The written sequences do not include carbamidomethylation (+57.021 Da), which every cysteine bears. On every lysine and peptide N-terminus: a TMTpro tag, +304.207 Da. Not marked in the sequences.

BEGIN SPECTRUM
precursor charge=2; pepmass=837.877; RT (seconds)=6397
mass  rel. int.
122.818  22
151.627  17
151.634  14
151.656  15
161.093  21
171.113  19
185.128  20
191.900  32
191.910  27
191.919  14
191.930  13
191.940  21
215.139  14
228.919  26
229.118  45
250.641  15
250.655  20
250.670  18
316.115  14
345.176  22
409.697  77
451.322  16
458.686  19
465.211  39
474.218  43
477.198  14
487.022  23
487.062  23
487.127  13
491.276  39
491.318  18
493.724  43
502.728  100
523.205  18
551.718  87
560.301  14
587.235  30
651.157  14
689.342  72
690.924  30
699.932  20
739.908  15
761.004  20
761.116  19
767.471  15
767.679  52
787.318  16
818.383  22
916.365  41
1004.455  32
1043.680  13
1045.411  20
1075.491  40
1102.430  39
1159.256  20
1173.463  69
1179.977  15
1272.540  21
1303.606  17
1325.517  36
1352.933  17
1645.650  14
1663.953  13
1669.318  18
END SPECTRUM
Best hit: ADS(+79.97)EEEGAVELAA (confidence 0.99)
Elemental formula: C60[13C]7H109N14[15N]2O31P | Protein: Cytoplasmic dynein 1 intermediate chain 1 (Dync1i1, O88485) | Taxon: Mus musculus
Ions assigned: 161.093 [y_2+], 491.276 [b_2+], 787.318 [b_4+], 916.365 [b_5+], 1045.411 [b_6+], 1102.430 [b_7+], 1173.463 [b_8+], 1272.540 [b_9+], 560.301 [b_3-H3PO4+], 689.342 [b_4-H3PO4+], 818.383 [b_5-H3PO4+], 1004.455 [b_7-H3PO4+], 1075.491 [b_8-H3PO4+], 1303.606 [b_10-H3PO4+], 316.115 [int EEG]

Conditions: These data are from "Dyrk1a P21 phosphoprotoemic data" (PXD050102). The sample is from Mus musculus. The sample: material: whole brain; time: postnatal day 21; extract: phosphopeptide immunoaffinity enrichment. Enzyme used for proteolysis: trypsin. Recorded with HCD fragmentation (instrument: Orbitrap Fusion).